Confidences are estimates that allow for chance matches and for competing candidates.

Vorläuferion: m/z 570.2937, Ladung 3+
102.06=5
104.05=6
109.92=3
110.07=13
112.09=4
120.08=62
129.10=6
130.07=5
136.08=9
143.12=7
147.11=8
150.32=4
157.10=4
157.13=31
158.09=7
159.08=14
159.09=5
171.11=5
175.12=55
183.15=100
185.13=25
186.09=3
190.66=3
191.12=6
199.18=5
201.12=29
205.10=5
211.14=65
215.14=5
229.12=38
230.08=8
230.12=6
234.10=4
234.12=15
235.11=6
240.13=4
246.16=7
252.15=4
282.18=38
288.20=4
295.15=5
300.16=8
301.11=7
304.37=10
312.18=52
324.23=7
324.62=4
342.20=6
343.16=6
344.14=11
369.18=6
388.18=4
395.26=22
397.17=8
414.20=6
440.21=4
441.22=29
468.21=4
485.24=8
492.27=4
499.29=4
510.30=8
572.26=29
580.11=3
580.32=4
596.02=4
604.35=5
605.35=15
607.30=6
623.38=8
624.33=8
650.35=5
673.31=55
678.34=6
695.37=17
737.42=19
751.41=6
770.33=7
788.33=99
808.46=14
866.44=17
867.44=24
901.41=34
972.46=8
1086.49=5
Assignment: LPLALDNALDTMEHR
Certainty: secure, 98%
PTMs: none
Theoretical neutral mass: 1707.8614 Da
Error: -1.2 ppm
Explained intensity: 69%
Bond coverage: 12 of 14
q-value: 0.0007
Observed mass: 1707.859 Da
Interpreted peaks: y1 = 175.12 | y2 = 312.18 | y3 = 441.22 | y4 = 572.26 | y5 = 673.31 | y6 = 788.33 | y7 = 901.41 | y8 = 972.46 | y9 = 1086.49 | b2 = 211.14 | b3 = 324.23 | b4 = 395.26 | b6 = 623.38 | b7 = 737.42 | b8 = 808.46 | y1-NH3 = 158.09 | y2-NH3 = 295.15 | y6-H2O = 770.33 | a2 = 183.15 | int(LA-CO) = 157.13 | int(LA) = 185.13 | int(NA) = 186.09 | int(LD-CO) = 201.12 | int(LD) = 229.12 | int(DN) = 230.08 | int(PLA) = 282.18 | int(ALD) = 300.16 | int(DNA) = 301.11 | int(LDN) = 343.16 | int(ALDN) = 414.20 | int(PLALD) = 510.30 | int(PLALDN) = 624.33 | immonium E = 102.06 | immonium M = 104.05 | immonium H = 110.07 | immonium R-NH3 = 112.09

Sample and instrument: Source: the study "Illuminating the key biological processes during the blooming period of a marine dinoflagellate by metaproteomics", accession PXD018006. The sample was obtained from Prorocentrum donghaiense. Conditions of this sample: material: cells (field phytoplankton); setting: coastal sea, dinoflagellate bloom area; extract: tryptic peptides, high-pH reversed-phase fraction. The protease used was trypsin. Spectra were acquired by HCD fragmentation; the instrument was Q Exactive HF.